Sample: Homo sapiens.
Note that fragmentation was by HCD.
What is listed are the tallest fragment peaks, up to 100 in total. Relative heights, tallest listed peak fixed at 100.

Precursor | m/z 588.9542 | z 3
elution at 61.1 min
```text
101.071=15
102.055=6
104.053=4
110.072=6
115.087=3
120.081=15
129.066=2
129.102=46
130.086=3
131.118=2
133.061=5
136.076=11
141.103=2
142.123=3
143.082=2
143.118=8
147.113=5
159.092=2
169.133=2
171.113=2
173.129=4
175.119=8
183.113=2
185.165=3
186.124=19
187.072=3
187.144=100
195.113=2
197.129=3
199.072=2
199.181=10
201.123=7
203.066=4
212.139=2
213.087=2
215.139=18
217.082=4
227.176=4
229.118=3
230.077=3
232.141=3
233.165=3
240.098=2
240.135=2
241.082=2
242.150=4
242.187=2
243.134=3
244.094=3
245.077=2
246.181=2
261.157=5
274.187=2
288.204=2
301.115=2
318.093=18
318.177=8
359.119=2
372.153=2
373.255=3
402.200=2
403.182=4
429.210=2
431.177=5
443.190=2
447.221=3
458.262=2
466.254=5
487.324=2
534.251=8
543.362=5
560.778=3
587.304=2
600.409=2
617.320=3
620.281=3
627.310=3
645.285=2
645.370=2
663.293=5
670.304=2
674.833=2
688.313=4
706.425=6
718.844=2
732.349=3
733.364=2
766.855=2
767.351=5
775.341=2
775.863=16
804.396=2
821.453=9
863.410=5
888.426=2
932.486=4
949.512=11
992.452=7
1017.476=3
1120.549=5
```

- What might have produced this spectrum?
  * TLSDDIKESLESEGKN (99%)

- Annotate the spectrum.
  102.06  immonium E
133.06  y1+
187.14  a2+
197.13  b2-H2O+
215.14  b2+
261.16  y2+
318.09  SDD internal
318.18  y3+
402.20  SEGK internal
429.21  y4-H2O+
431.18  LSDD internal
447.22  y4+
458.26  IKES internal
534.25  y5+
560.78  y10++
617.32  y11++
645.29  y6-H2O+
663.29  y6+
674.83  y12++
732.35  y13++
766.86  y14-H2O++
767.35  y14-NH3++
775.86  y14++
863.41  y8+
992.45  y9+
1120.55  y10+

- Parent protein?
  Arginyl-tRNA--protein transferase 1 (ATE1, O95260), residues 142 to 157.

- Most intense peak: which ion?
  m/z 187.144 is a2+: the first 2 residues (TL), charge 1+, minus CO.

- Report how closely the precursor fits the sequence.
  Theory gives m/z 588.9548; the error is then -1.0 ppm.